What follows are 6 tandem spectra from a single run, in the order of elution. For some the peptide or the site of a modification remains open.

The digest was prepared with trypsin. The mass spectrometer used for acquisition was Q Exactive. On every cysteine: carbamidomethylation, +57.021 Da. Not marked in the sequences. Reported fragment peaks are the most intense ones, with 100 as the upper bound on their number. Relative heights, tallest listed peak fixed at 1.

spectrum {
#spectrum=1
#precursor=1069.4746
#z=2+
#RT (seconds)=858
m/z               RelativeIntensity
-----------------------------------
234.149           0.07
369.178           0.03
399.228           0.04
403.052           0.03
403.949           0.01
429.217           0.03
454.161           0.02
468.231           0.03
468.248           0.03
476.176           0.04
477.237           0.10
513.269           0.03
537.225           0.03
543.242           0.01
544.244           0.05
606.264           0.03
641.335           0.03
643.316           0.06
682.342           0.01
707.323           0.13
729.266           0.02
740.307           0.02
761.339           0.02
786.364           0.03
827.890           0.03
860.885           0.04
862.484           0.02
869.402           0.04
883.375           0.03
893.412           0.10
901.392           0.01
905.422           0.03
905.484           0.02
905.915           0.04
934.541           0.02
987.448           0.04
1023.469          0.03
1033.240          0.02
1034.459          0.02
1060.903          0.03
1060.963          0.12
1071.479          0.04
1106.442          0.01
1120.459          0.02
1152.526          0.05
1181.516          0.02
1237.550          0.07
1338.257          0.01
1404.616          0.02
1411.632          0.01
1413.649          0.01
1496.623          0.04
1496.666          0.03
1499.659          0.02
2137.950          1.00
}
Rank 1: VDNALQ(deam)SGN(deam)SQESVTEQDSK
Confidence: tentative, 55%
Alternatives: VDNALQSGN(deam)SQESVTEQDSK selected as M+1, doubtful, 15%; VDN(deam)ALQSGN(deam)SQESVTEQDSK, doubtful, 15%
Ions assigned, taking the likeliest candidate:
p+ 2137.950
y6+ 707.323
p-NH3++ 1060.963
y8+ 893.412
y4+ 477.237
y11+ 1237.550
y2+ 234.149
y14+ 1496.623
y16-H2O++ 860.885
b5+ 513.269
y5+ 606.264
b9-H2O+ 883.375
b8+ 786.364
y14-NH3++ 740.307
b9+ 901.392

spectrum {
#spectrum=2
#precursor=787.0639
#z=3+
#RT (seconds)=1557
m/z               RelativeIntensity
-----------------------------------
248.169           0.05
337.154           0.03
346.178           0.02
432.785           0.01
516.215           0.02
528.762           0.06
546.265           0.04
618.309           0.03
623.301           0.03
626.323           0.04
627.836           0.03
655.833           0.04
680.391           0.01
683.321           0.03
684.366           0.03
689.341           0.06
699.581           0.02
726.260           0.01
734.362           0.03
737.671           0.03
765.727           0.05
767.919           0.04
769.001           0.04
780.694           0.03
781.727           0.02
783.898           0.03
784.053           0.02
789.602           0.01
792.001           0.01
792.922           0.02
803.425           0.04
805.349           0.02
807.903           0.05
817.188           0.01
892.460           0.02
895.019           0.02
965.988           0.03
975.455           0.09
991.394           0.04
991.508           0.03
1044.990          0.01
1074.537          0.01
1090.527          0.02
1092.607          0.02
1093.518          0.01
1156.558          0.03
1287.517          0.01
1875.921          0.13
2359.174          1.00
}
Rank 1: GQPREPQVYTLPPSREEM(ox)TK
Confidence: doubtful, 30%
Alternatives: GQPREPQVYTLPP(ox)SREEMTK, doubtful, 5%
Ions assigned, taking the likeliest candidate:
p+ 2359.174
y8-H2O+ 975.455
p-CH4SO+++ 765.727
b11-H2O++ 626.323
y13++ 783.898
y12++ 734.362
b10+ 1156.558
b8+ 892.460
y9+ 1090.527

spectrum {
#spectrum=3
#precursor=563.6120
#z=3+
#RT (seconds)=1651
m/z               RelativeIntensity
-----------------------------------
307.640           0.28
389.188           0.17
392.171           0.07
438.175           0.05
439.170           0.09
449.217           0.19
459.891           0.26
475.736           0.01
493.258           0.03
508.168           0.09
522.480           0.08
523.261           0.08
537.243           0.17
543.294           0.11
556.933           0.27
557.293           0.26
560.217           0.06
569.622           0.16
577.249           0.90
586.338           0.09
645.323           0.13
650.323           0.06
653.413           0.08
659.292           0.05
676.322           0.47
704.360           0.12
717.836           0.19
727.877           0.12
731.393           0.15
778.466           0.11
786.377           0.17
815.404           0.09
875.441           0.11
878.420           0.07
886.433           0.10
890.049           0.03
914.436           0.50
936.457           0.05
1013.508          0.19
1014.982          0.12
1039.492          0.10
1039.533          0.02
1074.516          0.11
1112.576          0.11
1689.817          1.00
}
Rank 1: VN(deam)GQHIYTVVNAGCR
Confidence: fairly confident, 95%
Elemental formula: C71H113N23O23S | Monoisotopic mass: 1687.8100 Da | Intensity explained: 42%
Ions assigned:
y5+ 577.249
b8+ 914.436
y6+ 676.322
b8-NH3++ 449.217
b9+ 1013.508
y14-H2O++ 786.377
b5+ 537.243
y11++ 645.323
b10+ 1112.576
y9+ 1039.492
y3+ 392.171
y5-NH3+ 560.217
b6+ 650.323
internal-N(deam)GQH 438.175
y6-NH3+ 659.292

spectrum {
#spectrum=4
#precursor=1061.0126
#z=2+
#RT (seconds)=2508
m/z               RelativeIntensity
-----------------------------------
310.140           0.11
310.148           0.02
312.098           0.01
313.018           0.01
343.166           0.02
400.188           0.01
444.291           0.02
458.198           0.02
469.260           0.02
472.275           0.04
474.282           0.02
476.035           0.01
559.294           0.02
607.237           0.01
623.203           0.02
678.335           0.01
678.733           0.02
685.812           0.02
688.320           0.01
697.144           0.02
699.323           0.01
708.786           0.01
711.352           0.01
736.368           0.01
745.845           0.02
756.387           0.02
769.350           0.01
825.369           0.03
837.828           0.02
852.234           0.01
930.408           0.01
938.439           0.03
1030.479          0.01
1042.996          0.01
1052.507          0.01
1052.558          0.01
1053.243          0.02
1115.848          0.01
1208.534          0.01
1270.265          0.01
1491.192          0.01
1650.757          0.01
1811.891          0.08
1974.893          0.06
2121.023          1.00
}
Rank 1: no peptide assigned

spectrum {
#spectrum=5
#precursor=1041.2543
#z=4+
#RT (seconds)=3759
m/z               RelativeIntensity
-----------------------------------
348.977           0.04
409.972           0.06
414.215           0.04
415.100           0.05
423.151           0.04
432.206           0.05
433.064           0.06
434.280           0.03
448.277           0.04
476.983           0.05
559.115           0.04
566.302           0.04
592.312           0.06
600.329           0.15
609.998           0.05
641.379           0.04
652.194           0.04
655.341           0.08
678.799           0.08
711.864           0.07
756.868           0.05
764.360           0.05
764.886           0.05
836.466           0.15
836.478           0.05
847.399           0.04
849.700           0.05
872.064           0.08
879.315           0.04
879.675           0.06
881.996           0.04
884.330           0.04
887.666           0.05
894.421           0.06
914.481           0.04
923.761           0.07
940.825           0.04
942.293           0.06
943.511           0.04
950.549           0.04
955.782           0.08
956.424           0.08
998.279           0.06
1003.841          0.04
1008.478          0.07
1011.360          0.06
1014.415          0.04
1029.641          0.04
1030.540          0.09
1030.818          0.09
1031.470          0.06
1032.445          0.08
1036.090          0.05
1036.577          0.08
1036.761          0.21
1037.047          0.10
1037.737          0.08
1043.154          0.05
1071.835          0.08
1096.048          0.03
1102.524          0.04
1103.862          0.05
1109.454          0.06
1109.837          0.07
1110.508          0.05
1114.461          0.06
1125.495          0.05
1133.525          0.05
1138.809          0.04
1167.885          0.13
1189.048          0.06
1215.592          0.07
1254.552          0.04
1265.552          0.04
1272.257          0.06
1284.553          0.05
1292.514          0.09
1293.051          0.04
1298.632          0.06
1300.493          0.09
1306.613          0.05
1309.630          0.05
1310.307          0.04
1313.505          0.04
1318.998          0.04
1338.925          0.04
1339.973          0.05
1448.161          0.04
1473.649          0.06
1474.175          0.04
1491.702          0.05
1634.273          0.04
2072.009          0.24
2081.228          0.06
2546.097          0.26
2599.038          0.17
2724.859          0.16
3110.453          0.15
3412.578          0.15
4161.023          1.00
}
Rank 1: VQWKVDN(deam)ALQSGNSQESVTEQDSKDSTYSLSSTLTLSK
Confidence: tentative, 60%
Alternatives: VQWKVDNALQ(deam)SGNSQESVTEQDSKDSTYSLSSTLTLSK, doubtful, 25%
Ions assigned, taking the likeliest candidate:
y19-H2O+ 2072.009
p-H2O++++ 1036.761
y11++ 600.329
b12-H2O++ 655.341
y10+ 1036.577
b29+++ 1071.835
b10++ 592.312
b27-NH3++ 1473.649
b14++ 764.886
y8+ 836.478
b12-H2O+ 1309.630
y4+ 448.277
b3+ 414.215
b5+ 641.379
b36+++ 1310.307
y20++ 1096.048

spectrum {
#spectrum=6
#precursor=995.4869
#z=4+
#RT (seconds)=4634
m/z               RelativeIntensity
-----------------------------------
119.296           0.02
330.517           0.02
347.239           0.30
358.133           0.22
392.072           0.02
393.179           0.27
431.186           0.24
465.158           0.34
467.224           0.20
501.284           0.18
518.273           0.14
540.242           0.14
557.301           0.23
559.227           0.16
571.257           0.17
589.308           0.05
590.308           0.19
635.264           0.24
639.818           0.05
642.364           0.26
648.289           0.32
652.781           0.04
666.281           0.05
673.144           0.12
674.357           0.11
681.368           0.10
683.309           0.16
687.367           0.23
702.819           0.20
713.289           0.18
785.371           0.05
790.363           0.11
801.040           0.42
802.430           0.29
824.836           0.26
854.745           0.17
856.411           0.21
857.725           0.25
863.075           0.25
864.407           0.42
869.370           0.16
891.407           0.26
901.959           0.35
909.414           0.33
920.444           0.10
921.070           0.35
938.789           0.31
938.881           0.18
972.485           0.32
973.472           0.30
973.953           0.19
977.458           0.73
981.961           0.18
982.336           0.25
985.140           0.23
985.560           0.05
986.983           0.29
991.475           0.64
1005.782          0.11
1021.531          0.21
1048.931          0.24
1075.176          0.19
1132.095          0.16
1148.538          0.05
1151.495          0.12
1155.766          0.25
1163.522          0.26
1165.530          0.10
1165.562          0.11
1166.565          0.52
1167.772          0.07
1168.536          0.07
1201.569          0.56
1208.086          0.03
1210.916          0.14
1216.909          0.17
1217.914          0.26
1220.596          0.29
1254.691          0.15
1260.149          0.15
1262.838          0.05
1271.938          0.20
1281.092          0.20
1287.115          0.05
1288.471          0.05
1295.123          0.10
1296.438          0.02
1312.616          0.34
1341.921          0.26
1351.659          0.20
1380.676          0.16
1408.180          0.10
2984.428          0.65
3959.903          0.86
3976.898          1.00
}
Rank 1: NAHSATTWSGQYVGGAEARIN(deam)TQWLLTSGTTEANAWK
Confidence: tentative, 50%
Alternatives: NAHSATTWSGQYVGGAEARINTQ(deam)WLLTSGTTEANAWK, doubtful, 15%; NAHSATTWSGQYVGGAEARINTQWLLTSGTTEANAWK selected as M+1, doubtful, 15%
Ions assigned, taking the likeliest candidate:
y9+ 977.458
b28-H2O+ 2984.428
b23++ 1201.569
b27+++ 972.485
b26+++ 938.789
y13-H2O++ 687.367
b11++ 571.257
b7+ 683.309
y23++ 1260.149
y4+ 518.273
y11+ 1165.562
y8+ 920.444
y11-NH3+ 1148.538
y12++ 639.818
b7-NH3+ 666.281
y5+ 589.308
b12++ 652.781